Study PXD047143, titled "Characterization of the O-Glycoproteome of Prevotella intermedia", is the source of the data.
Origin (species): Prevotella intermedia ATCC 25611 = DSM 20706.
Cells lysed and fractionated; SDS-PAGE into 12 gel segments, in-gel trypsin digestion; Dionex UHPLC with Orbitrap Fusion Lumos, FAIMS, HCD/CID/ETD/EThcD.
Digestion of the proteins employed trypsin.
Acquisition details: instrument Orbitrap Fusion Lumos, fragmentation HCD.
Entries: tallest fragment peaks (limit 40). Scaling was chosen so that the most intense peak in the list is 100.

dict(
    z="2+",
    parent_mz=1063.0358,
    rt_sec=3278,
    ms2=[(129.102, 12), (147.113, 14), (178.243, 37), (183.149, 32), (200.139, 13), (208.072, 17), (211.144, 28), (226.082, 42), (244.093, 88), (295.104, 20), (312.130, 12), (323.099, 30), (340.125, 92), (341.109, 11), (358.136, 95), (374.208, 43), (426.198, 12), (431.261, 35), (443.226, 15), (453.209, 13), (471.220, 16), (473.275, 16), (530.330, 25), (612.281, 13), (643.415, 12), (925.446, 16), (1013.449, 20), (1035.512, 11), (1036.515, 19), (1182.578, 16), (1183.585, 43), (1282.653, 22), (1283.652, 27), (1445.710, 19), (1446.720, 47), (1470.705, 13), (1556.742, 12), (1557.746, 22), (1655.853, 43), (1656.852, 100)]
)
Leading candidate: ENNLPIYVFNM(diox)DIVGNLK
Confidence: 90%
Calculated monoisotopic mass: 2124.0561 Da; Explained intensity: 53%; From protein: Uridylate kinase (pyrH, A0A2D3LJI7); Species: Prevotella intermedia; Neutral mass: 2124.057 Da; Stretches of unproven order: E1-N2, P5-V8, N10-D12, G15-L17
Peaks accounted for:
mz,ion
358.14,b3
340.13,b3-H2O
244.09,b2
374.21,internal-PIY
226.08,b2-H2O
431.26,y4
183.15,internal-LP-CO
211.14,internal-LP
530.33,y5
471.22,b4
473.28,internal-PIYV
1182.58,y10
443.23,a4
147.11,y1
453.21,b4-H2O
643.42,y6
129.10,y1-H2O
1035.51,y9
341.11,b3-NH3